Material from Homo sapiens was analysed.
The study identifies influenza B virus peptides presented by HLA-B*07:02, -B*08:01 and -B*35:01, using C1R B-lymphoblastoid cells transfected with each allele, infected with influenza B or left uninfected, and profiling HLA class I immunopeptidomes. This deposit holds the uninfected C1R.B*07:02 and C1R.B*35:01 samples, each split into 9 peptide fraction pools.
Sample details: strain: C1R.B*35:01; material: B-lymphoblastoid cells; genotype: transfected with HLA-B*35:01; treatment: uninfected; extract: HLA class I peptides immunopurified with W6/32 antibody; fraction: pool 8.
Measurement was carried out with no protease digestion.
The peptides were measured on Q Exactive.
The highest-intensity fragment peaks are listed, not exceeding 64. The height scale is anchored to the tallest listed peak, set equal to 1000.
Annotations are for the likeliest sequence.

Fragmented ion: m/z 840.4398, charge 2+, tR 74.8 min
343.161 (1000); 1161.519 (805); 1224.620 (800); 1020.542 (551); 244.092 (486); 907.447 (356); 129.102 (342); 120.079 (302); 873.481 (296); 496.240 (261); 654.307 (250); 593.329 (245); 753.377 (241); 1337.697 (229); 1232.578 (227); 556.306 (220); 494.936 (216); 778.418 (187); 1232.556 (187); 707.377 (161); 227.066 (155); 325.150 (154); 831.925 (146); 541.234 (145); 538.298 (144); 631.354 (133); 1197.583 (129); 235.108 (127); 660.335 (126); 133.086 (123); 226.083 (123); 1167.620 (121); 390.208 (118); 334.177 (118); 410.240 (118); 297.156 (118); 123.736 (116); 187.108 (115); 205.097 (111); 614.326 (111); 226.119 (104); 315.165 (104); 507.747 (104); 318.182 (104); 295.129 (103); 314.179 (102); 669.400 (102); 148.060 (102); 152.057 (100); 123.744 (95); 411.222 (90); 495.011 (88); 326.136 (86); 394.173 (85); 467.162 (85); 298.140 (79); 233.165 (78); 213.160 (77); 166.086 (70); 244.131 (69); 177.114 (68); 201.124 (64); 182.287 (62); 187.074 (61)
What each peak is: y1 +E (148.060) | y2 +F (295.129) | y5 +KIG (593.329) | y6 +N (707.377) | y7 +A (778.418) | y8 +E (907.447) | y9 +L (1020.542) | y10 +F (1167.620) | y11 +G (1224.620) | y12 +L (1337.697) | b2 +QD (244.092) | b3 +V (343.161) | b6 +LGF (660.335) | b2-H2O (226.083) | b2-NH3 (227.066) | b3-H2O (325.150) | b3-NH3 (326.136) | b5-NH3 (496.240) | a3 (315.165) | precursor-NH3^2 (831.925) | internal GF (205.097) | internal VL (213.160) | internal LGF (318.182) | imm(F) (120.079)
Proposed peptides:
- QDVLGFLEANKIGFE, 99%
PTMs: none | Formula: C77H118N18O24 | Theoretical neutral mass: 1678.8566 Da | Precursor mass error: +5.0 ppm | Intensity explained: 51% | Cleavages seen: 11 of 14 | Source protein: Adapter SH3BGRL (SH3BGRL, O75368) | Organism: Homo sapiens | Neutral mass: 1678.865 Da